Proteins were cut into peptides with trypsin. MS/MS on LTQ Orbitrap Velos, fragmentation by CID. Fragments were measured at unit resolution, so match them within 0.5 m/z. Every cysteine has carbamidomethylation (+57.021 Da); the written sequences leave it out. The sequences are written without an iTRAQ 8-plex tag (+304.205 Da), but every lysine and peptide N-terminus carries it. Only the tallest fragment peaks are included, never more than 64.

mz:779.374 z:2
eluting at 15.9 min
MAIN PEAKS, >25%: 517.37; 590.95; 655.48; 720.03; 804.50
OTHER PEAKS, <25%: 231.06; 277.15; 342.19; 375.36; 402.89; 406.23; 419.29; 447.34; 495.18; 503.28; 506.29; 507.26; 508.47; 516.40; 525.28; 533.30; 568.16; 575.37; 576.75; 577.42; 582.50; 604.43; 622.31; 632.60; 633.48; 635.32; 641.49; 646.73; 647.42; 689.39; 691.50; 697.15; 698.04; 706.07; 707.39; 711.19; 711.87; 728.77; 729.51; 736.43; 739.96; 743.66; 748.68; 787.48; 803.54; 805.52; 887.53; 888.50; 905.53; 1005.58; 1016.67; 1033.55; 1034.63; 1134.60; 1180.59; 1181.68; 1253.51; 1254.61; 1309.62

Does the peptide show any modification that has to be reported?
No, there is none to report.

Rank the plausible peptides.
NRNDTQFEET (99%)

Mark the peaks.
m/z 231.06: y2-H2O+
m/z 419.29: b1+
m/z 507.26: y4-H2O+
m/z 508.47: b6-H2O++
m/z 517.37: b6++
m/z 525.28: y4+
m/z 575.37: b2+
m/z 590.95: b7++
m/z 635.32: y5-H2O+
m/z 655.48: b8++
m/z 689.39: b3+
m/z 720.03: b9++
m/z 736.43: y6-H2O+
m/z 787.48: b4-NH3+
m/z 804.50: b4+
m/z 805.52: b4+ M+1
m/z 887.53: b5-H2O+
m/z 905.53: b5+
m/z 1005.58: a6+
m/z 1033.55: b6+
m/z 1034.63: b6+ M+1
m/z 1180.59: b7+
m/z 1181.68: b7+ M+1
m/z 1309.62: b8+

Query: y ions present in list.
y4.

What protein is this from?
CD274 molecule (Cd274, A0ABK0LPZ6, Rattus norvegicus), residues 299 to 308.

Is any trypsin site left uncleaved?
Cleavage was missed after R2, for a total of 1.

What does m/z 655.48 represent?
The peak at m/z 655.48 comes from b8++, that is, the first 8 residues (NRNDTQFE), charge 2+.